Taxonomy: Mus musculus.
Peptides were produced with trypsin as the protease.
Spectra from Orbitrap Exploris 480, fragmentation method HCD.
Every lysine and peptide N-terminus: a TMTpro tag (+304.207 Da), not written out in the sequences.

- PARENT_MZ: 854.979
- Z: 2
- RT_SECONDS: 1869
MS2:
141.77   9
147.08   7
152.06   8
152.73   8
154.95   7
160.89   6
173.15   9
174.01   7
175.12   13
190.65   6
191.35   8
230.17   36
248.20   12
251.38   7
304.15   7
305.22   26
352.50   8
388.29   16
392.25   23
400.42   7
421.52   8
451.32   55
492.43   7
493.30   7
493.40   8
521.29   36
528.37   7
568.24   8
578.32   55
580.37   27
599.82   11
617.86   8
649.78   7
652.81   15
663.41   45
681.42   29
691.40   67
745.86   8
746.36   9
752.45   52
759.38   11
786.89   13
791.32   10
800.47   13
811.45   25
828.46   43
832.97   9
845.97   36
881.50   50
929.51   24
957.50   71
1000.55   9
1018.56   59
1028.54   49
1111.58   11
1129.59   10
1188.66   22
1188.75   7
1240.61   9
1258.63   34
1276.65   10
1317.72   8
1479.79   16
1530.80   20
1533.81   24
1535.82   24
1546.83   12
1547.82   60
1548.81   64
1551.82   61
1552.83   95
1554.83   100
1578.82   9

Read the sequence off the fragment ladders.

Precursor m/z 854.979 at 2+ works out to 1707.943 Da neutral mass.

The y series is read from the C-terminus and starts from water plus a proton (19.018):
y1 451.32: +432.30 = K(+304.21)
y2 580.37: +129.05 = E
y3 681.42: +101.05 = T
y4 752.45: +71.03 = A
y5 881.50: +129.05 = E
y6 1018.56: +137.06 = H
y8 1188.66: +170.10 = a gap that fits A + V, or G + L/I (order open)
What is left from the last y ion to MH+: 520.29 = a gap that fits C + L/I, or D + T, or E + S, after taking off the terminal +304.21 (order open)

The b series goes from the N-terminus, and its starting value is a proton (1.007):
b1 392.25: +391.24 = S with the terminal +304.21
b2 521.29: +129.04 = E
b3 578.32: +57.03 = G
b4 691.40: +113.08 = L/I
b5 828.46: +137.06 = H
b6 957.50: +129.04 = E
b7 1028.54: +71.04 = A
b8 1129.59: +101.05 = T
b9 1258.63: +129.04 = E
Subtracting water and the last b ion from MH+: 432.31 = K(+304.21)

This spectrum was matched to SEGIHEATEK, which has a computed mass of 1707.929 Da. The mass differences alone cannot distinguish L from I.

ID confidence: secure
Ion assignments: 451.32 = y1 +K, 580.37 = y2 +E, 681.42 = y3 +T, 752.45 = y4 +A, 881.50 = y5 +E, 1018.56 = y6 +H, 1188.66 = y8 +GI, 392.25 = b1 +S, 521.29 = b2 +E, 578.32 = b3 +G, 691.40 = b4 +I, 828.46 = b5 +H, 957.50 = b6 +E, 1028.54 = b7 +A, 1129.59 = b8 +T, 1258.63 = b9 +E, 663.41 = y3-H2O, 1000.55 = y6-H2O, 1111.58 = b8-H2O, 1240.61 = b9-H2O, 493.30 = a2, 800.47 = a5, 929.51 = a6, 845.97 = precursor-H2O++, 305.22 = whole tag